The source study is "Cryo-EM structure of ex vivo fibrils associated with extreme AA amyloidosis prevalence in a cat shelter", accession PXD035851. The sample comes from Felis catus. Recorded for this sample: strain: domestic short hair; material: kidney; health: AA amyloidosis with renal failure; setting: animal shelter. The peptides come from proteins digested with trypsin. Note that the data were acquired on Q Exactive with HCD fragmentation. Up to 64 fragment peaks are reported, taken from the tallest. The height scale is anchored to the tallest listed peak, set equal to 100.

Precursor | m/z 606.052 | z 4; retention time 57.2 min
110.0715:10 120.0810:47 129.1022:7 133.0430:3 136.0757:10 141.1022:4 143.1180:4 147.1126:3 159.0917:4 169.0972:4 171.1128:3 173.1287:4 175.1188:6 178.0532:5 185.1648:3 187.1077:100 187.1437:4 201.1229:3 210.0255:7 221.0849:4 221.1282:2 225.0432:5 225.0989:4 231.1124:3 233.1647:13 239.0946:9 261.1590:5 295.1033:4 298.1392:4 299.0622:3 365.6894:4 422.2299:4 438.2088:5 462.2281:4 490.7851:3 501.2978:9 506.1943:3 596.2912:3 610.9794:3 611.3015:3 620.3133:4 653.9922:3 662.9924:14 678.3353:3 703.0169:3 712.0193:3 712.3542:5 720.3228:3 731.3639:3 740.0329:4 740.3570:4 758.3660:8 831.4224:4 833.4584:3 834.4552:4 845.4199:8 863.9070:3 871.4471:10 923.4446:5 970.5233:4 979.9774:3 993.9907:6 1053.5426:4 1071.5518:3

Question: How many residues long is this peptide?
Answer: Residues: 21.

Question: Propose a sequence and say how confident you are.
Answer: FLSHC(cam)LLVTLAC(cam)HHPAEFTPA, near certain, 99%

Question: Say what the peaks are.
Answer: 110.0715 is immonium H, 120.0810 is immonium F, 133.0430 is immonium C(cam), 169.0972 is y2-H2O, 173.1287 is int(LS-CO), 187.1077 is y2, 201.1229 is int(LS), 225.0989 is int(SH), 233.1647 is a2, 261.1590 is b2, 298.1392 is int(PAE), 506.1943 is int(AC(cam)HH), 596.2912 is b15(3+), 662.9924 is b17(3+), 712.0193 is b18(3+), 712.3542 is b18(3+)+i, 740.3570 is b6-H2O, 758.3660 is b6, 845.4199 is b14(2+), 871.4471 is b7, 970.5233 is b8, 993.9907 is b17(2+), 1053.5426 is b9-H2O, 1071.5518 is b9

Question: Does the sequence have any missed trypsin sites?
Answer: Missed cleavages: none.

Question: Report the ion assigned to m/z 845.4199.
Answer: m/z 845.4199 represents b14(2+), namely the first 14 residues (FLSHCLLVTLACHH), charge 2+.